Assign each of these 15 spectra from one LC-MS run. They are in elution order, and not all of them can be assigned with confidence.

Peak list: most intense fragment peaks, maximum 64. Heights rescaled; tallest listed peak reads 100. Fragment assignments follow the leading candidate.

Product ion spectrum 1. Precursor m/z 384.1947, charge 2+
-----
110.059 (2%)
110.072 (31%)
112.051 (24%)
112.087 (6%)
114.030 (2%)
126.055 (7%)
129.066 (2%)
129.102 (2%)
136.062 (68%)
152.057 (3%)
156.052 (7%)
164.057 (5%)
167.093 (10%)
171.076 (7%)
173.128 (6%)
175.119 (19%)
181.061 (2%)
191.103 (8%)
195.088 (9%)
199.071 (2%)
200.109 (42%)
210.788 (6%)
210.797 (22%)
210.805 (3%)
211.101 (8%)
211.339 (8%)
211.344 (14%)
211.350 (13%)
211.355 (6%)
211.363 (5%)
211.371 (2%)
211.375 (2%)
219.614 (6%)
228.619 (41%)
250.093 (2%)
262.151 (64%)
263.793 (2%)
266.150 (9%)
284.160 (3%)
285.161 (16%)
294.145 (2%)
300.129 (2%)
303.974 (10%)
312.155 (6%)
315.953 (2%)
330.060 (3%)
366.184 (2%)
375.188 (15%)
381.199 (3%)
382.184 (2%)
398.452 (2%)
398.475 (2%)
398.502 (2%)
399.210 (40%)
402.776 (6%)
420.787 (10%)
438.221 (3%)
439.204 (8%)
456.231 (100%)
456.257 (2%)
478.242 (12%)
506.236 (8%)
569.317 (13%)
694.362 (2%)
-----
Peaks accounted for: 175.119 is y1; 262.151 is y2; 399.210 is y3; 456.231 is y4; 228.619 is y4^2+; 569.317 is y5; 285.161 is y5^2+; 199.071 is b2; 312.155 is b3; 506.236 is b5; 381.199 is y3-H2O; 382.184 is y3-NH3; 438.221 is y4-H2O; 439.204 is y4-NH3; 219.614 is y4-H2O^2+; 181.061 is b2-H2O; 294.145 is b3-H2O; 171.076 is a2; 284.160 is a3; 478.242 is a5; 375.188 is p-H2O^2+; 167.093 is GH-CO internal; 195.088 is GH internal; 110.072 is Imm-H; 112.087 is Imm-R-NH3
Candidate sequences:
1. [Gln->pyro-Glu]-QSLGHSR (99%)
Modified residues: cyclisation to pyroglutamate on the N-terminus | Monoisotopic mass: 766.3722 Da | Organism: Homo sapiens

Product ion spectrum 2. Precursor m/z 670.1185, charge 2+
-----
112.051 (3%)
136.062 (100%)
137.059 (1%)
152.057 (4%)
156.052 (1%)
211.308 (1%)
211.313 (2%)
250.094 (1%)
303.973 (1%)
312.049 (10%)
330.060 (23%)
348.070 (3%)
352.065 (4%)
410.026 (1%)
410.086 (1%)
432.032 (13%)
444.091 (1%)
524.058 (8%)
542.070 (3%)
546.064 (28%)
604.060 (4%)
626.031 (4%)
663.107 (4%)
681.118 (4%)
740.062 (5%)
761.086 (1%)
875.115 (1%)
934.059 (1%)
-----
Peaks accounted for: no ion series assigned
Candidate sequences: unidentified

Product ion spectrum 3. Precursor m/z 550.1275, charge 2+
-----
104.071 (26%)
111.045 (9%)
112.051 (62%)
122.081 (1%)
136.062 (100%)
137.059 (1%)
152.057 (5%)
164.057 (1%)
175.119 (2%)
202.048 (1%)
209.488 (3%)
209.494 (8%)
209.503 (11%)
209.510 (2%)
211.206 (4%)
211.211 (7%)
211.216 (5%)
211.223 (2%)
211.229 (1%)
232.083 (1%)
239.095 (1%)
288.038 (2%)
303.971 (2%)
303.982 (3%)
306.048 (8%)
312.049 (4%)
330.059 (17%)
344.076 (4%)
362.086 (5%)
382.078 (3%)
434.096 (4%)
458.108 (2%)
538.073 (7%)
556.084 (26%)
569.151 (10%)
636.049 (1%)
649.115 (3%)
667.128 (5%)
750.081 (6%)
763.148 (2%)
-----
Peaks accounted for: no ion series assigned
Candidate sequences: no reliable match

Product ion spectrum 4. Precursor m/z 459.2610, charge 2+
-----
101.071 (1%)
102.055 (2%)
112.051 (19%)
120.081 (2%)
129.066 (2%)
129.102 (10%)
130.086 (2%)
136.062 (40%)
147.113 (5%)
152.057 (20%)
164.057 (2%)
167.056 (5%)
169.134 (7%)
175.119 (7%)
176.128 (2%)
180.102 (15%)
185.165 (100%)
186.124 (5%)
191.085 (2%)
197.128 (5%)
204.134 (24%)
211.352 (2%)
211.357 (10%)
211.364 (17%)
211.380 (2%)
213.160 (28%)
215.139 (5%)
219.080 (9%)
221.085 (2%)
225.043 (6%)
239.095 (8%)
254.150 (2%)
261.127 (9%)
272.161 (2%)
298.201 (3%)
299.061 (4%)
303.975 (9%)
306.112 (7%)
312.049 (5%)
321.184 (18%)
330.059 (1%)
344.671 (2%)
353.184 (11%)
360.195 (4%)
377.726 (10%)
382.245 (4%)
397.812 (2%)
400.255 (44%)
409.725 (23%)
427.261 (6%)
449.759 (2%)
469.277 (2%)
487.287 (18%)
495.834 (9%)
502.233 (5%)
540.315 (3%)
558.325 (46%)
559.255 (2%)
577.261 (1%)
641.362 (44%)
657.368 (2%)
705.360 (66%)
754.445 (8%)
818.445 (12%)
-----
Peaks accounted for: 147.113 is y1; 204.134 is y2; 400.255 is y4; 487.287 is y5; 558.325 is y6; 705.360 is y7; 353.184 is y7^2+; 818.445 is y8; 409.725 is y8^2+; 213.160 is b2; 360.195 is b3; 129.102 is y1-H2O; 130.086 is y1-NH3; 186.124 is y2-H2O; 382.245 is y4-H2O; 469.277 is y5-H2O; 540.315 is y6-H2O; 641.362 is y7-CH4SO; 321.184 is y7-CH4SO^2+; 344.671 is y7-NH3^2+; 754.445 is y8-CH4SO; 377.726 is y8-CH4SO^2+; 185.165 is a2; 427.261 is p-CH4SO^2+; 169.134 is PV-CO internal; 191.085 is M[Oxidation]A-CO internal; 197.128 is PV internal; 219.080 is M[Oxidation]A internal; 254.150 is PVG internal; 261.127 is LM[Oxidation] internal; 306.112 is M[Oxidation]AS internal
Candidate sequences:
1. VLM[Oxidation]ASPVGK (99%)
Modified residues: oxidation on M3 | Monoisotopic mass: 916.5052 Da | Organism: Mus musculus

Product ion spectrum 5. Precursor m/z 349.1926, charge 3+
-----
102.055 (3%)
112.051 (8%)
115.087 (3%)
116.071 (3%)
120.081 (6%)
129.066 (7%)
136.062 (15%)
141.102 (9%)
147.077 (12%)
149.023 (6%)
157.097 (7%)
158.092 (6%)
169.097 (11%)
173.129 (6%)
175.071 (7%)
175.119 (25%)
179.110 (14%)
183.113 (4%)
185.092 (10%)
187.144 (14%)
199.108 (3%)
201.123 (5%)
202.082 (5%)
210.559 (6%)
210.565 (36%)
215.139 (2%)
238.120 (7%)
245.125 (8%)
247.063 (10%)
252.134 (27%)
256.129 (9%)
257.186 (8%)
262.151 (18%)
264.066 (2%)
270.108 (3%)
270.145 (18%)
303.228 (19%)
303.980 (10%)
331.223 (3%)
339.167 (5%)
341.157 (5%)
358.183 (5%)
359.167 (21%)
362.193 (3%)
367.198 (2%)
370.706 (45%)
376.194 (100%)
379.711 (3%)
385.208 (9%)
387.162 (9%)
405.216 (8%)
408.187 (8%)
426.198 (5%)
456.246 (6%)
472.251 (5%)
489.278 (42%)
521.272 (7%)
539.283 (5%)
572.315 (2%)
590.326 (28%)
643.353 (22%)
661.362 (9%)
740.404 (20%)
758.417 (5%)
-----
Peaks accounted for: 175.119 is y1; 262.151 is y2; 376.194 is y3; 489.278 is y4; 590.326 is y5; 661.362 is y6; 758.417 is y7; 379.711 is y7^2+; 201.123 is b2; 385.208 is b4; 456.246 is b5; 158.092 is y1-NH3; 245.125 is y2-NH3; 358.183 is y3-H2O; 359.167 is y3-NH3; 472.251 is y4-NH3; 572.315 is y5-H2O; 643.353 is y6-H2O; 740.404 is y7-H2O; 370.706 is y7-H2O^2+; 183.113 is b2-H2O; 270.145 is b3-H2O; 367.198 is b4-H2O; 539.283 is b6-H2O; 173.129 is a2; 141.102 is PA-CO internal; 147.077 is SS-CO internal; 157.097 is SP-CO internal; 169.097 is PA internal; 175.071 is SS internal; 185.092 is SP internal; 187.144 is TL-CO internal; 202.082 is NS internal; 215.139 is TL internal; 238.120 is SPA-H2O internal; 256.129 is SPA internal
Candidate sequences:
1. LSSPATLNSR (99%)
Modified residues: none | Monoisotopic mass: 1044.5564 Da | Organism: Sus scrofa

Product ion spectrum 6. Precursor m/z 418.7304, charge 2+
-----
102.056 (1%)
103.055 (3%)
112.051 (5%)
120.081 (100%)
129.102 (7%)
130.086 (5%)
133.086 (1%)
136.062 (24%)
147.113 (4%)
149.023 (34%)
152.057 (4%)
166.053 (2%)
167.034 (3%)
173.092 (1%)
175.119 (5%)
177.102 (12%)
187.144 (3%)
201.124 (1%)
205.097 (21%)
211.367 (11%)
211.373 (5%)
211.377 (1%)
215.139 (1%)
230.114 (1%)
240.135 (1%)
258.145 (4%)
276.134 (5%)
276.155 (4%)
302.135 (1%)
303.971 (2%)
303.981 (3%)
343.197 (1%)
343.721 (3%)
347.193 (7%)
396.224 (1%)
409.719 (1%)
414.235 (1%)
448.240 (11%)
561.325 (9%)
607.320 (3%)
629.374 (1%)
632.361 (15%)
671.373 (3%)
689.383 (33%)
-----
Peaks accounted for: 147.113 is y1; 276.155 is y2; 347.193 is y3; 448.240 is y4; 561.325 is y5; 632.361 is y6; 689.383 is y7; 205.097 is b2; 276.134 is b3; 129.102 is y1-H2O; 130.086 is y1-NH3; 258.145 is y2-H2O; 671.373 is y7-H2O; 177.102 is a2; 173.092 is TA internal; 187.144 is LT-CO internal; 215.139 is LT internal; 302.135 is TAE internal; 343.197 is GALT internal; 102.056 is Imm-E; 120.081 is Imm-F
Candidate sequences:
1. FGALTAEK (99%)
Modified residues: none | Monoisotopic mass: 835.4440 Da | Organism: Mus musculus

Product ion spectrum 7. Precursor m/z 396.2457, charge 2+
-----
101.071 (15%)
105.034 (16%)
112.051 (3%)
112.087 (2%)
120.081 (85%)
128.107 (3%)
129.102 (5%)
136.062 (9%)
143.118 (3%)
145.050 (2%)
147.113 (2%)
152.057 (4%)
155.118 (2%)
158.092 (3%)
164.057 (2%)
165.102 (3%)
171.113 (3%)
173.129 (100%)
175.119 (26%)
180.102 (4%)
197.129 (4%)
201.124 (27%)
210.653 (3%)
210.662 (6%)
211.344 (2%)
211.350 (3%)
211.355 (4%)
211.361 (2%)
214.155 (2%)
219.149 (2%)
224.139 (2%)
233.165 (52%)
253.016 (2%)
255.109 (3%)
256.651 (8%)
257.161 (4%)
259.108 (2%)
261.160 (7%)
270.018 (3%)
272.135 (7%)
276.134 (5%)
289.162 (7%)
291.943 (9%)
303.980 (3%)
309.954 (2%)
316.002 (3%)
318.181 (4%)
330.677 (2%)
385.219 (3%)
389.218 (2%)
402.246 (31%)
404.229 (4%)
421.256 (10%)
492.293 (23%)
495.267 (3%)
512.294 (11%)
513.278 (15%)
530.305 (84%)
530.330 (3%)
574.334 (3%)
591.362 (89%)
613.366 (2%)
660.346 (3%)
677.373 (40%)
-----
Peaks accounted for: 175.119 is y1; 421.256 is y3; 492.293 is y4; 591.362 is y5; 201.124 is b2; 158.092 is y1-NH3; 257.161 is y2-NH3; 404.229 is y3-NH3; 574.334 is y5-NH3; 173.129 is a2; 143.118 is VA-CO internal; 171.113 is VA internal; 318.181 is VAF internal; 112.087 is Imm-R-NH3; 120.081 is Imm-F
Candidate sequences:
1. TVVAFVR (90%)
Modified residues: none | Monoisotopic mass: 790.4701 Da | Organism: Mus musculus

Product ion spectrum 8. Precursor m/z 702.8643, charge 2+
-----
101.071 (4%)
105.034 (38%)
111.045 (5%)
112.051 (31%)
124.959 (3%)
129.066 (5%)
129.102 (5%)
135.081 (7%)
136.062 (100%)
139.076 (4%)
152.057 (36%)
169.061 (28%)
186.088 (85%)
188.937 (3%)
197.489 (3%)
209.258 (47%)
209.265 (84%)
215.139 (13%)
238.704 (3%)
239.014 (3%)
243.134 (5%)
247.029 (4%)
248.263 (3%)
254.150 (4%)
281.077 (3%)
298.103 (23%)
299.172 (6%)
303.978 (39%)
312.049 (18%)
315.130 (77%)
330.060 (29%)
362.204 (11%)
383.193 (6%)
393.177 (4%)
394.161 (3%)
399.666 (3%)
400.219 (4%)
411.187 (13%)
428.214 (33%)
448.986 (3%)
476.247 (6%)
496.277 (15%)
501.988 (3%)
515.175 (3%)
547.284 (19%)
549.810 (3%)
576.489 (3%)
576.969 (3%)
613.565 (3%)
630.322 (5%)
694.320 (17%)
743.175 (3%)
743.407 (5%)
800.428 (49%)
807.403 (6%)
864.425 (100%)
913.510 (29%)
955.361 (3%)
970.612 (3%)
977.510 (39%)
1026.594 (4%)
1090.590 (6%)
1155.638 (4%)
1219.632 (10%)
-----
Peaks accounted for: 362.204 is y3; 476.247 is y4; 547.284 is y5; 694.320 is y6; 807.403 is y7; 864.425 is y8; 977.510 is y9; 1090.590 is y10; 1219.632 is y11; 186.088 is b2; 315.130 is b3; 428.214 is b4; 129.102 is y1-H2O; 630.322 is y6-CH4SO; 743.407 is y7-CH4SO; 800.428 is y8-CH4SO; 913.510 is y9-CH4SO; 1026.594 is y10-CH4SO; 1155.638 is y11-CH4SO; 169.061 is b2-NH3; 298.103 is b3-NH3; 411.187 is b4-NH3; 400.219 is a4; 215.139 is EL-CO internal; 243.134 is EL internal; 101.071 is Imm-Q
Candidate sequences:
1. GQELIGLM[Oxidation]ANSQK (99%)
Modified residues: oxidation on M8 | Monoisotopic mass: 1403.7079 Da | Organism: Mus musculus

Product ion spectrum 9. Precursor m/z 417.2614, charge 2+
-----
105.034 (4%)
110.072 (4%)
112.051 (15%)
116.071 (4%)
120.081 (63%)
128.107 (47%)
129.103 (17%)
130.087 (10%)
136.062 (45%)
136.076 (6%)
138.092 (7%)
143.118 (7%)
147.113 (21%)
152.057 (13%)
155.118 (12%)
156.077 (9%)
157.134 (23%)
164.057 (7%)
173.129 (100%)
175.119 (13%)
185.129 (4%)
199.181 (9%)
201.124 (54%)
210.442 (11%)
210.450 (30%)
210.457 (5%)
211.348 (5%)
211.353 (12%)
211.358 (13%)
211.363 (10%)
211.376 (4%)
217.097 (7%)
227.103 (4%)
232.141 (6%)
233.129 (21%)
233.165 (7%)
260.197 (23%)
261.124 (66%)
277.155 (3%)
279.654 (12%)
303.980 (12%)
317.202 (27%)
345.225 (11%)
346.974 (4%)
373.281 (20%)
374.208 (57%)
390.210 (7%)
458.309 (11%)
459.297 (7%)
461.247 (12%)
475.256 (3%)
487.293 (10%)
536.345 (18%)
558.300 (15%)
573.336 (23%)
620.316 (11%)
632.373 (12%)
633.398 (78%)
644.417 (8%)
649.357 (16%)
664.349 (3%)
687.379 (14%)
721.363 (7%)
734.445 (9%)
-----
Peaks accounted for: 147.113 is y1; 260.197 is y2; 373.281 is y3; 536.345 is y4; 633.398 is y5; 317.202 is y5^2+; 734.445 is y6; 201.124 is b2; 129.103 is y1-H2O; 130.087 is y1-NH3; 173.129 is a2; 374.208 is PYI internal; 475.256 is TPYI internal; 487.293 is PYIL internal; 136.076 is Imm-Y
Candidate sequences:
1. VTPYILK (99%)
Modified residues: none | Monoisotopic mass: 832.5058 Da | Organism: Mus musculus
Another precursor seems to contribute: FNDILGR, charge 2, m/z 417.73; its peaks: 175.119 is y1; 232.141 is y2; 345.225 is y3; 458.309 is y4; 573.336 is y5; 687.379 is y6

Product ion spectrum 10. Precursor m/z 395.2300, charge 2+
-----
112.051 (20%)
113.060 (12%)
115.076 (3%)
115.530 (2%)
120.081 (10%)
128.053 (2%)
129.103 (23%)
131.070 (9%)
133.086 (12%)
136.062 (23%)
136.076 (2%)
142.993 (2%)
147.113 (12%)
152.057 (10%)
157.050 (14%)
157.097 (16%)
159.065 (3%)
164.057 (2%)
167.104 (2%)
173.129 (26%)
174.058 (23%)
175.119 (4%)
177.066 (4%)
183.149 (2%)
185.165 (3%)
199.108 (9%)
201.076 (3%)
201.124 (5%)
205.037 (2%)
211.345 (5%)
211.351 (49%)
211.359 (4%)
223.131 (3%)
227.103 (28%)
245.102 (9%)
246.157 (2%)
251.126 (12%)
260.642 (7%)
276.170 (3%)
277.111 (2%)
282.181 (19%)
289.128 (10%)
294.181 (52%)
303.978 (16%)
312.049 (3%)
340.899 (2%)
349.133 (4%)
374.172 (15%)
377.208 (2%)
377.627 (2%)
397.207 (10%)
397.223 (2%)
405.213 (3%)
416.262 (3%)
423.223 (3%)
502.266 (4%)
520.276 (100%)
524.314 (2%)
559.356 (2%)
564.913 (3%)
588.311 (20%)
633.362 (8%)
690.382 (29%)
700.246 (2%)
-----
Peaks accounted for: 147.113 is y1; 294.181 is y2; 423.223 is y3; 520.276 is y4; 260.642 is y4^2+; 633.362 is y5; 690.382 is y6; 157.097 is b2; 276.170 is y2-H2O; 405.213 is y3-H2O; 502.266 is y4-H2O; 129.103 is a2; 374.172 is PEF internal; 397.207 is GIPE internal; 120.081 is Imm-F
Candidate sequences:
1. VGIPEFK (99%)
Modified residues: none | Monoisotopic mass: 788.4432 Da | Organism: Mus musculus

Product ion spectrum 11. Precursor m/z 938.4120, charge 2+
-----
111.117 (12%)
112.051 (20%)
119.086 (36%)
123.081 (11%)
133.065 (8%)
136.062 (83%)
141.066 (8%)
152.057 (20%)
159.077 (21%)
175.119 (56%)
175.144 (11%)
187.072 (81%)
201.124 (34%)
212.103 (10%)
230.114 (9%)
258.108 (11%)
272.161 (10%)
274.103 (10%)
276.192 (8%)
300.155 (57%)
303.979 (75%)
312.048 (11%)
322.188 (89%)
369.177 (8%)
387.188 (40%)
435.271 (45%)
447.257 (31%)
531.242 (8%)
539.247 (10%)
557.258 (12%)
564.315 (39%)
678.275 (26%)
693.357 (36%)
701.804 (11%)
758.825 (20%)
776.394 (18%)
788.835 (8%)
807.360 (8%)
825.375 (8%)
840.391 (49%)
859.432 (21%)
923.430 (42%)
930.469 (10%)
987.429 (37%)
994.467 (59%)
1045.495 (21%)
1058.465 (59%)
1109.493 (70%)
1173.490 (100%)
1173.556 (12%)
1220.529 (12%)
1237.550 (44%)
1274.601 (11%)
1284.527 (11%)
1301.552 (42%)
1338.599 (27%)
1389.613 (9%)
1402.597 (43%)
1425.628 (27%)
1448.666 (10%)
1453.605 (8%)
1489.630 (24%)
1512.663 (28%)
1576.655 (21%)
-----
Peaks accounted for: 175.119 is y1; 322.188 is y2; 435.271 is y3; 564.315 is y4; 693.357 is y5; 840.391 is y6; 987.429 is y7; 1058.465 is y8; 1173.490 is y9; 1301.552 is y10; 1402.597 is y11; 701.804 is y11^2+; 1489.630 is y12; 1576.655 is y13; 788.835 is y13^2+; 187.072 is b2; 300.155 is b3; 387.188 is b4; 776.394 is y6-CH4SO; 923.430 is y7-CH4SO; 994.467 is y8-CH4SO; 1109.493 is y9-CH4SO; 1237.550 is y10-CH4SO; 1284.527 is y10-NH3; 1338.599 is y11-CH4SO; 1425.628 is y12-CH4SO; 1512.663 is y13-CH4SO; 369.177 is b4-H2O; 557.258 is b6-H2O; 159.077 is a2; 272.161 is a3; 201.124 is IS internal; 212.103 is TQ-H2O internal; 230.114 is TQ internal
Candidate sequences:
1. GEISSTQDAM[Oxidation]M[Oxidation]EEIFR (99%)
Modified residues: oxidation on M10 and oxidation on M11 | Monoisotopic mass: 1874.8026 Da | Organism: Mus musculus

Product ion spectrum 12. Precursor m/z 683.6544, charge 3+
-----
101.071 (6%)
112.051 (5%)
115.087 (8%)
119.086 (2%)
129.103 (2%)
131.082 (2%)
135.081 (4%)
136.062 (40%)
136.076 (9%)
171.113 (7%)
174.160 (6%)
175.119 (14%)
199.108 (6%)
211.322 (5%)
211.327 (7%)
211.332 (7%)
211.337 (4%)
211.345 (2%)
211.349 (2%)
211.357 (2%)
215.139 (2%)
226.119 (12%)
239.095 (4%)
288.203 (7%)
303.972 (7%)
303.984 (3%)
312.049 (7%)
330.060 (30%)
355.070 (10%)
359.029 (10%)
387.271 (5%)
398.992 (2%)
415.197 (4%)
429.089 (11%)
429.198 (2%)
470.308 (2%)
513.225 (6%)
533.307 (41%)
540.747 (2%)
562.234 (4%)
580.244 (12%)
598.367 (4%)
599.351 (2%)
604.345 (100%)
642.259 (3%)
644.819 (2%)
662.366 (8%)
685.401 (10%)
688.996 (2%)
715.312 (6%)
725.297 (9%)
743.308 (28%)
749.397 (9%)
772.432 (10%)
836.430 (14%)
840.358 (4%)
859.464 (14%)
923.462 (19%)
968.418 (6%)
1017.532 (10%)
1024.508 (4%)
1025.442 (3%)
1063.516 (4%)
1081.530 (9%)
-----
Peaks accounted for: 175.119 is y1; 288.203 is y2; 387.271 is y3; 662.366 is y5; 749.397 is y6; 836.430 is y7; 923.462 is y8; 1024.508 is y9; 1081.530 is y10; 199.108 is b2; 580.244 is b5; 743.308 is b6; 840.358 is b7; 968.418 is b8; 1025.442 is b9; 470.308 is y4-CH4SO; 598.367 is y5-CH4SO; 685.401 is y6-CH4SO; 772.432 is y7-CH4SO; 859.464 is y8-CH4SO; 1017.532 is y10-CH4SO; 1063.516 is y10-H2O; 644.819 is y12-H2O^2+; 415.197 is b4-H2O; 562.234 is b5-H2O; 725.297 is b6-H2O; 171.113 is a2; 715.312 is a6; 642.259 is PSFM[Oxidation]Y internal; 101.071 is Imm-Q; 136.076 is Imm-Y
Candidate sequences:
1. TPSFM[Oxidation]YPQGTSSSQM[Oxidation]VLR (99%)
Modified residues: oxidation on M5 and oxidation on M15 | Monoisotopic mass: 2047.9343 Da | Organism: Mus musculus

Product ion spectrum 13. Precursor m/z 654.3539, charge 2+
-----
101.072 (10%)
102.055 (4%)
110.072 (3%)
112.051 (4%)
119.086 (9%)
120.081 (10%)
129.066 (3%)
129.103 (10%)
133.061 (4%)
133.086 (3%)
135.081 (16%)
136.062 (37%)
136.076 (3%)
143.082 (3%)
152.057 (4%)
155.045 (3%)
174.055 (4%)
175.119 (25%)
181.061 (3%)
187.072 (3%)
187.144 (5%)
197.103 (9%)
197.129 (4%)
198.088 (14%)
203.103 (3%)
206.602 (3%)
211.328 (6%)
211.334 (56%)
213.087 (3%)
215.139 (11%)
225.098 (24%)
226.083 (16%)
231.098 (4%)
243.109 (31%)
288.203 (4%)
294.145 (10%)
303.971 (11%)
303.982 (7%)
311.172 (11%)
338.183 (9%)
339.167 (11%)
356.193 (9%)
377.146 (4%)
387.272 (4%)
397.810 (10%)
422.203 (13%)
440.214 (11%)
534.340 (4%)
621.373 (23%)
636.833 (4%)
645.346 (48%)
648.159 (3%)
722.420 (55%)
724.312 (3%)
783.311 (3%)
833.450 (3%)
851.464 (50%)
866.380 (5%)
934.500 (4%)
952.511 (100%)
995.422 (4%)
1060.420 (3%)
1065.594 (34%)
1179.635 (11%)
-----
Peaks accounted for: 175.119 is y1; 288.203 is y2; 387.272 is y3; 534.340 is y4; 621.373 is y5; 722.420 is y6; 851.464 is y7; 952.511 is y8; 1065.594 is y9; 1179.635 is y10; 243.109 is b2; 356.193 is b3; 833.450 is y7-H2O; 934.500 is y8-H2O; 225.098 is b2-H2O; 226.083 is b2-NH3; 338.183 is b3-H2O; 339.167 is b3-NH3; 440.214 is b4-NH3; 101.072 is a1; 645.346 is p-H2O^2+; 187.144 is IT-CO internal; 197.129 is IT-H2O internal; 203.103 is TE-CO internal; 213.087 is TE-H2O internal; 215.139 is IT internal; 231.098 is TE internal; 102.055 is Imm-E; 120.081 is Imm-F
Candidate sequences:
1. QNITETSFVLR (99%)
Modified residues: none | Monoisotopic mass: 1306.6881 Da | Organism: Mus musculus

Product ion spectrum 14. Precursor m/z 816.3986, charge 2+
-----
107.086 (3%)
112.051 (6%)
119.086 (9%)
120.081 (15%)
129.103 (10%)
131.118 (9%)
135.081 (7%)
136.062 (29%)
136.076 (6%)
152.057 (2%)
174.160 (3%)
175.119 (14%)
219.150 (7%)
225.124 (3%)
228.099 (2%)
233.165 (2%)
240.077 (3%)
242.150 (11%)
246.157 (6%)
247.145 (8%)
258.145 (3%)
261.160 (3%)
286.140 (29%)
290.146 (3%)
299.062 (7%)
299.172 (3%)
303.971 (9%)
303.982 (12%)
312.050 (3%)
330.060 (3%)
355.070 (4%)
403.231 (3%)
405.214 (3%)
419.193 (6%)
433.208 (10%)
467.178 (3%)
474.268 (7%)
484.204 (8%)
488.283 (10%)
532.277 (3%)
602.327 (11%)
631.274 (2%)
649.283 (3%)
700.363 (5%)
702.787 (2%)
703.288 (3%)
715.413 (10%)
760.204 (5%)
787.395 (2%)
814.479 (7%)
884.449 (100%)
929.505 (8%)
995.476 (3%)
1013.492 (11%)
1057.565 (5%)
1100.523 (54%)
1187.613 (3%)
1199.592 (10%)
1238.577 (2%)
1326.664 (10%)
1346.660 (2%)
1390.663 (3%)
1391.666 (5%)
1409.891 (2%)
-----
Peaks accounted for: 175.119 is y1; 246.157 is y2; 488.283 is y4; 700.363 is y6; 787.395 is y7; 884.449 is y8; 1013.492 is y9; 1100.523 is y10; 1199.592 is y11; 1346.660 is y12; 286.140 is b3; 433.208 is b4; 532.277 is b5; 995.476 is y9-H2O; 258.145 is a3; 405.214 is a4; 219.150 is FV-CO internal; 233.165 is IF-CO internal; 247.145 is FV internal; 261.160 is IF internal; 120.081 is Imm-F
Candidate sequences:
1. GDIFVSEPSPDLEAR (99%)
Modified residues: none | Monoisotopic mass: 1630.7839 Da | Organism: Mus musculus

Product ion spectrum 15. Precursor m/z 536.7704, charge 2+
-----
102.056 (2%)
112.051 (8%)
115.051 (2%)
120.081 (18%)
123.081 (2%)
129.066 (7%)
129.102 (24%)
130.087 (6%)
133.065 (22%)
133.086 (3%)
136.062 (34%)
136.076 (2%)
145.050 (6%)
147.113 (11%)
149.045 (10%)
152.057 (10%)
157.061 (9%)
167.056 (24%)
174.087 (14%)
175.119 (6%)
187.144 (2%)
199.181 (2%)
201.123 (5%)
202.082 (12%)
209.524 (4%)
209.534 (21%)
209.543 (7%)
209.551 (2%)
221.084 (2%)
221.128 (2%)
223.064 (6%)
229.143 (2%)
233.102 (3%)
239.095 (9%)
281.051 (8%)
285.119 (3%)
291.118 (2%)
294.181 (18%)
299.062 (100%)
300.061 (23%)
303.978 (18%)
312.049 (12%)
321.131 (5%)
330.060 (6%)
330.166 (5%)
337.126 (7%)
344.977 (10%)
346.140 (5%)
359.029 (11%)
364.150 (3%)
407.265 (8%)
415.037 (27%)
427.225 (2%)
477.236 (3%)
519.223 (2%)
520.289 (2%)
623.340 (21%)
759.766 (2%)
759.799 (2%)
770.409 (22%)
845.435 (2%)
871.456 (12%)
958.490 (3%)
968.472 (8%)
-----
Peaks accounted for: 147.113 is y1; 294.181 is y2; 407.265 is y3; 623.340 is y5; 770.409 is y6; 871.456 is y7; 958.490 is y8; 202.082 is b2; 129.102 is y1-H2O; 130.087 is y1-NH3; 427.225 is y7-H2O^2+; 285.119 is b3-H2O; 519.223 is b5-H2O; 174.087 is a2; 330.166 is SEL internal; 346.140 is FSE-H2O internal; 364.150 is FSE internal; 477.236 is FSEL internal; 102.056 is Imm-E; 120.081 is Imm-F
Candidate sequences:
1. NSTFSELFK (99%)
Modified residues: none | Monoisotopic mass: 1071.5237 Da

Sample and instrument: Origin (species): Mus musculus. Sample details: material: brain hemisphere dissociated cells; genotype: wild type (R6/2 littermate); treatment: not cross-linked; extract: oligo(dT) pull-down of RNA-bound peptides; method: Q Exactive HF, C18 nanoLC, DDA. The proteins underwent trypsin digestion. The fragments were produced by HCD.